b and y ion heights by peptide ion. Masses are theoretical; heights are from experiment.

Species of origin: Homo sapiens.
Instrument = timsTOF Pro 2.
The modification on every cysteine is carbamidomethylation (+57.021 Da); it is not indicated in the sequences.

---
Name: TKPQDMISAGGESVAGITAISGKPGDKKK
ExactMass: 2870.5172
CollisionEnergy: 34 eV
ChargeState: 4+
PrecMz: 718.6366
productMz: [228.134, 230.150, 275.208, 403.303, 451.226, 455.261, 472.780, 486.745, 515.255, 564.840, 570.288, 608.287, 615.364, 651.803, 671.906, 672.404, 700.417, 701.329, 701.338, 735.936, 785.470, 800.499, 814.413, 828.986, 901.445, 922.018, 944.552, 950.529, 972.482, 1029.503, 1029.563, 1057.636, 1086.525, 1100.568, 1128.674, 1215.567, 1229.721, 1302.599, 1342.805]
intensity: [82, 22, 89, 23, 44, 19, 71, 44, 27, 41, 17, 36, 43, 80, 53, 19, 100, 20, 32, 55, 34, 20, 41, 84, 9, 37, 31, 35, 46, 34, 59, 54, 19, 47, 10, 19, 9, 20, 43]
assignment: ["b4²⁺", "b2", "y2", "y3", "b8²⁺", "b4", "y9²⁺", "b9²⁺", "b10²⁺", "y11²⁺", "b5", "b12²⁺", "y12²⁺", "b13²⁺", "y13²⁺", "y6", "y14²⁺", "b6", "b14²⁺", "y15²⁺", "y16²⁺", "y7", "b7", "y17²⁺", "b8", "y19²⁺", "y9", "y20²⁺", "b9", "b10", "y22²⁺", "y10", "b11", "b23²⁺", "y11", "b12", "y12", "b13", "y13"]

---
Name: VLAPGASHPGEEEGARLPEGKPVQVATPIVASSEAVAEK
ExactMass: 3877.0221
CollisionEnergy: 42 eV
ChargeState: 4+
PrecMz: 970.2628
productMz: [213.160, 347.193, 438.271, 600.827, 733.399, 898.494, 1301.695]
intensity: [58, 17, 37, 100, 38, 31, 31]
assignment: ["b2", "y3", "b5", "y12²⁺", "b8", "y18²⁺", "y13"]

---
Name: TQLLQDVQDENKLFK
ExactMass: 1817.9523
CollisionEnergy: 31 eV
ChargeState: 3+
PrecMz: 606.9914
productMz: [230.114, 294.181, 325.205, 343.198, 407.265, 447.240, 456.282, 511.269, 535.360, 560.803, 584.340, 618.317, 682.346, 699.367, 738.888, 778.446, 795.430, 798.436, 859.460, 893.473, 1021.531, 1120.600, 1235.627]
intensity: [44, 45, 42, 41, 24, 100, 43, 23, 22, 66, 10, 51, 40, 50, 54, 59, 59, 12, 25, 30, 49, 11, 48]
assignment: ["b2", "y2", "y5²⁺", "b3", "y3", "y7²⁺", "b4", "y8²⁺", "y4", "y9²⁺", "b5", "y10²⁺", "y11²⁺", "b6", "y12²⁺", "y6", "y13²⁺", "b7", "y14²⁺", "y7", "y8", "y9", "y10"]

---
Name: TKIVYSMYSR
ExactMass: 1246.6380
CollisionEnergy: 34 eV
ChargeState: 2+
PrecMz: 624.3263
productMz: [343.234, 442.302, 556.255, 643.287, 806.350, 905.419, 1018.503]
intensity: [48, 95, 50, 79, 94, 100, 73]
assignment: ["b3", "b4", "y4", "y5", "y6", "y7", "y8"]

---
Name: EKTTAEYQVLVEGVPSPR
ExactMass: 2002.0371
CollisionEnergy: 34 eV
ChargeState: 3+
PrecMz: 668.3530
productMz: [258.145, 456.257, 476.225, 525.759, 531.277, 555.325, 612.346, 631.835, 660.320, 741.389, 823.383, 840.457, 951.442, 953.541, 1050.510, 1052.610, 1163.594, 1448.727]
intensity: [58, 100, 52, 95, 55, 58, 64, 22, 63, 46, 33, 37, 35, 42, 36, 46, 11, 45]
assignment: ["b2", "y4", "b8²⁺", "b9²⁺", "b5", "y5", "y6", "b11²⁺", "b6", "y7", "b7", "y8", "b8", "y9", "b9", "y10", "b10", "b13"]

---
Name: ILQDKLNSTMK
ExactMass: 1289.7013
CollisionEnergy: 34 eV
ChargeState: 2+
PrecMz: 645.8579
productMz: [379.201, 466.233, 470.261, 580.276, 598.356, 693.360, 711.440, 821.455, 825.483, 936.482, 1064.541, 1177.625]
intensity: [100, 96, 87, 94, 21, 43, 81, 40, 47, 83, 85, 21]
assignment: ["y3", "y4", "b4", "y5", "b5", "y6", "b6", "y7", "b7", "y8", "y9", "y10"]

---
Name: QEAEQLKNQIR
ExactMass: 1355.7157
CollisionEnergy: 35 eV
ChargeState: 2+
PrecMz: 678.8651
productMz: [258.108, 288.203, 329.146, 416.262, 458.188, 530.305, 658.399, 771.484, 899.542, 1099.622]
intensity: [20, 11, 10, 29, 10, 80, 100, 47, 46, 45]
assignment: ["b2", "y2", "b3", "y3", "b4", "y4", "y5", "y6", "y7", "y9"]

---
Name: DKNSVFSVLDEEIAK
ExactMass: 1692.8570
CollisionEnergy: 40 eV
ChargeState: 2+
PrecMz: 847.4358
productMz: [331.234, 358.172, 445.204, 460.277, 544.273, 589.319, 691.341, 704.346, 817.430, 877.441, 916.499, 990.525, 1003.531, 1105.552, 1150.599, 1249.667, 1336.699, 1363.638, 1450.742]
intensity: [42, 100, 57, 65, 87, 37, 22, 20, 55, 22, 70, 17, 17, 42, 18, 17, 75, 20, 18]
assignment: ["y3", "b3", "b4", "y4", "b5", "y5", "b6", "y6", "y7", "b8", "y8", "b9", "y9", "b10", "y10", "y11", "y12", "b12", "y13"]

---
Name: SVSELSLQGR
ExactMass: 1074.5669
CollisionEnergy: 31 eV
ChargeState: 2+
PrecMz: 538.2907
productMz: [403.182, 473.283, 560.315, 673.399, 802.442, 889.474]
intensity: [9, 28, 100, 73, 56, 44]
assignment: ["b4", "y4", "y5", "y6", "y7", "y8"]

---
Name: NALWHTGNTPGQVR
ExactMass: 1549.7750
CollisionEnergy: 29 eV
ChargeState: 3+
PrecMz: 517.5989
productMz: [274.187, 278.664, 299.171, 402.246, 459.267, 485.251, 533.773, 556.320, 622.310, 657.368, 688.839, 723.357, 771.411, 780.379, 828.432, 894.422, 929.480, 995.469, 1066.539]
intensity: [3, 34, 14, 16, 58, 6, 34, 100, 16, 7, 19, 15, 17, 14, 26, 15, 14, 3, 10]
assignment: ["y2", "y5²⁺", "b3", "y3", "y4", "b4", "y10²⁺", "y5", "b5", "y6", "b13²⁺", "b6", "y7", "b7", "y8", "b8", "y9", "b9", "y10"]

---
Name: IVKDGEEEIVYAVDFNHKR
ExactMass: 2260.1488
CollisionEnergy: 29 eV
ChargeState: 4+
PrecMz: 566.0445
productMz: [303.214, 408.709, 440.273, 456.282, 458.243, 493.762, 513.303, 554.316, 575.294, 624.828, 642.346, 701.384, 771.388, 816.411, 854.427, 900.431, 915.480, 986.517, 1013.515, 1149.580, 1248.648]
intensity: [48, 41, 18, 26, 99, 21, 25, 45, 100, 39, 10, 51, 7, 45, 29, 26, 30, 62, 26, 7, 26]
assignment: ["y2", "y6²⁺", "y3", "b4", "y7²⁺", "y8²⁺", "b5", "y4", "y9²⁺", "y10²⁺", "b6", "y5", "b7", "y6", "b15²⁺", "b8", "y7", "y8", "b9", "y9", "y10"]

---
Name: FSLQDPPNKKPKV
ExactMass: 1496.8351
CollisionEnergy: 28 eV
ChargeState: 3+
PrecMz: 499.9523
productMz: [235.108, 343.234, 348.192, 405.763, 454.290, 471.329, 511.803, 575.833, 591.277, 599.424, 632.375, 675.891, 713.467, 810.520, 899.426, 907.572, 1022.599, 1150.658]
intensity: [19, 16, 35, 47, 100, 20, 22, 29, 7, 8, 34, 13, 17, 35, 13, 24, 12, 12]
assignment: ["b2", "y3", "b3", "y7²⁺", "y8²⁺", "y4", "y9²⁺", "y10²⁺", "b5", "y5", "y11²⁺", "y12²⁺", "y6", "y7", "b8", "y8", "y9", "y10"]